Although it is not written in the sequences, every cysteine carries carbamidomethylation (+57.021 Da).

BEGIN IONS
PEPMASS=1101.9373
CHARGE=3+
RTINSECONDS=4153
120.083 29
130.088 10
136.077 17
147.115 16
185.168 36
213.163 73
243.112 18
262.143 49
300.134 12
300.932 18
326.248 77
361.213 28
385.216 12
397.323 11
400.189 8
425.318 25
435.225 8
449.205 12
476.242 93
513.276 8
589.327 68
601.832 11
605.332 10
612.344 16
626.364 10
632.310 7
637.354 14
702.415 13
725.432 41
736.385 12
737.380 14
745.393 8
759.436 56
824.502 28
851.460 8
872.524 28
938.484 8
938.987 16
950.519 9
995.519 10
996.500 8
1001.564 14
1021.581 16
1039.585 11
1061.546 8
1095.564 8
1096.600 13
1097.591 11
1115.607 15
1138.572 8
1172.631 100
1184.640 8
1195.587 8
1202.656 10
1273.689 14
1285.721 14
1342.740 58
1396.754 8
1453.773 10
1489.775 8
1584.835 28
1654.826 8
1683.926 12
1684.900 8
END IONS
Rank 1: VILVGDGAVGSAYAFSLVNQGIGNELGIIDVDK (99%)
Modifications: none | Formula: C148H239N37O48 | Precursor mass error: +15.2 ppm | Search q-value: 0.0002 | Source protein: L-lactate dehydrogenase (ldh, A0A2X0QQL6) | Measured neutral mass: 3302.790 Da
Ions assigned: {"y11": 1172.631, "y4": 476.242, "b3": 326.248, "b2": 213.163, "y5": 589.327, "y13": 1342.740, "y7": 759.436, "y2": 262.143, "b8": 725.432, "a2": 185.168, "imm(F)": 120.083, "y15": 1584.835, "y3": 361.213, "b9": 824.502, "y8": 872.524, "b4": 425.318, "int NQ": 243.112, "imm(Y)": 136.077, "y1": 147.115, "b12-H2O": 1021.581, "y10": 1115.607, "y9": 1001.564, "y12": 1285.721, "b14": 1273.689, "y6": 702.415, "int LVGD": 385.216, "int NQG": 300.134, "y16": 1683.926, "y10-H2O": 1097.591, "b12": 1039.585, "a4": 397.323, "b13": 1202.656, "y1-NH3": 130.088, "y14-NH3": 1453.773, "y30 2+": 1489.775, "b13-H2O": 1184.640}

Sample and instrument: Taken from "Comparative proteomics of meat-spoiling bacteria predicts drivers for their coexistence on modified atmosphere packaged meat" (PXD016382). Experimental condition: material: bacterial cells; medium: meat simulation medium; time: exponential growth phase. The peptides result from digestion with trypsin. MS instrument: Q Exactive HF-X | fragmentation: HCD.